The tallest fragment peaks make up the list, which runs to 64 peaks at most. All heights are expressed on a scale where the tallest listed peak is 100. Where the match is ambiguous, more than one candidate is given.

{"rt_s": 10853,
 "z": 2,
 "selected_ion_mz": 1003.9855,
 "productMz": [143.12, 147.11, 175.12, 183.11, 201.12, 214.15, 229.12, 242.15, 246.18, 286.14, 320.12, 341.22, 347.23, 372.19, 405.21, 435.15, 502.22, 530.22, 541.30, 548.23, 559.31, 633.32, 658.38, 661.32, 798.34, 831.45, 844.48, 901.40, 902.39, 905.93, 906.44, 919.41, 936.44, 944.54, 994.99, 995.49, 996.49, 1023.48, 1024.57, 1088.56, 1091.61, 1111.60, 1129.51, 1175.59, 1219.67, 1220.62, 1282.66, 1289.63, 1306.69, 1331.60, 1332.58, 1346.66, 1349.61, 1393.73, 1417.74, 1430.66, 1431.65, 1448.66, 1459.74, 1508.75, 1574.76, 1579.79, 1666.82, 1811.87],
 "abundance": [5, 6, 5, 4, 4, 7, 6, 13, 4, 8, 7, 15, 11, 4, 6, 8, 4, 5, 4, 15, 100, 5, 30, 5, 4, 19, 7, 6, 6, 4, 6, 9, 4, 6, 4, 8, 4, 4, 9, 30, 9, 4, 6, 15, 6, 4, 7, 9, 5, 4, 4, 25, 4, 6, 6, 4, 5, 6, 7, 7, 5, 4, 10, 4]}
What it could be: {"LDGFDLGNSPM(+15.99)SVVPDTVK": "99%"}
Chemical formula: C87H139N21O31S
Monoisotopic mass: 2005.9667 Da
Precursor mass error: -5.1 ppm
Precursor neutral mass: 2005.956 Da
Peak annotations: 147.11 is y1+ | 201.12 is a2+ | 229.12 is b2+ | 246.18 is y2+ | 286.14 is b3+ | 320.12 is DGF internal | 347.23 is y3+ | 435.15 is DGFD internal | 530.22 is b5-H2O+ | 541.30 is y5-H2O+ | 548.23 is b5+ | 559.31 is y5+ | 633.32 is a6+ | 658.38 is y6+ | 661.32 is b6+ | 844.48 is y8+ | 901.40 is b9-H2O+ | 902.39 is b9-NH3+ | 919.41 is b9+ | 994.99 is precursor-H2O++ | 995.49 is precursor-H2O++ 13C | 1024.57 is y10-CH4SO+ | 1088.56 is y10+ | 1111.60 is y11-CH4SO+ | 1175.59 is y11+ | 1282.66 is y13-CH4SO+ | 1289.63 is y12+ | 1331.60 is b13-H2O+ | 1332.58 is b13-NH3+ | 1346.66 is y13+ | 1349.61 is b13+ | 1430.66 is b14-H2O+ | 1431.65 is b14-NH3+ | 1448.66 is b14+ | 1459.74 is y14+ | 1574.76 is y15+

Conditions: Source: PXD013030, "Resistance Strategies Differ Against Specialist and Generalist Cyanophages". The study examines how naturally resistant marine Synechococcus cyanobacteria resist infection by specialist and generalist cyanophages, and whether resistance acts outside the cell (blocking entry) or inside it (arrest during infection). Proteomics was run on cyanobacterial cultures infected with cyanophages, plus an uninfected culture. Experimental condition: organism: Synechococcus; treatment: cyanophage infection. Enzymatic digestion was performed using trypsin. Acquisition: HCD on Q Exactive.